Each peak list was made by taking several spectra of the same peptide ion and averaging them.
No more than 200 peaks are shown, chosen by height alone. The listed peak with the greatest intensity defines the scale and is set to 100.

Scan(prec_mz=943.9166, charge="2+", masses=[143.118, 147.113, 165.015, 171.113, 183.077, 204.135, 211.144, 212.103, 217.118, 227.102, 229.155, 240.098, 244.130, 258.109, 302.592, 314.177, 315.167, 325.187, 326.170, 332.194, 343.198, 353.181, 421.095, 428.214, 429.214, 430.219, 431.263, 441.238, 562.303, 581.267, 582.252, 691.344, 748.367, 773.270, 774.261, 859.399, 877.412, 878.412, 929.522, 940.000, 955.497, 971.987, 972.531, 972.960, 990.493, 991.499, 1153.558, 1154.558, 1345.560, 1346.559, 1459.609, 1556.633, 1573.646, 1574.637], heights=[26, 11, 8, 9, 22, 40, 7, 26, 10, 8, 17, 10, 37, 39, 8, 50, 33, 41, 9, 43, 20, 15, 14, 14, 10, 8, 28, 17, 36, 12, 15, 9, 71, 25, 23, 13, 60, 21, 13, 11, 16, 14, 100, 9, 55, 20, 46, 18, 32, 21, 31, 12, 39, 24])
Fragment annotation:
mz,ion
147.11,y1 +K
204.14,y2 +G
332.19,y3 +Q
431.26,y4 +V
562.30,y5 +M
691.34,y6 +E
748.37,y7 +G
877.41,y8 +E
990.49,y9 +L
1153.56,y10 +Y
258.11,b3 +EAG
315.17,y3-NH3
859.40,y8-H2O
183.08,b2-H2O
240.10,b3-H2O
353.18,b4-H2O
581.27,b6-H2O
582.25,b6-NH3
143.12,internal GI-CO
171.11,internal GI
878.41,y8 isotope
991.50,y9 isotope
1154.56,y10 isotope
Call: EAGINNC[Dioxidation]YLEGEMVQGK (near certain)
Mods: dioxidation on C7; Monoisotopic mass: 1885.8186 Da; Bond coverage: 11 of 16; Protein match: ATP-dependent RNA helicase SrmB (srmB, P21507); Residues: 270-286

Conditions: The specimen is from Escherichia coli. The data were collected using HCD fragmentation.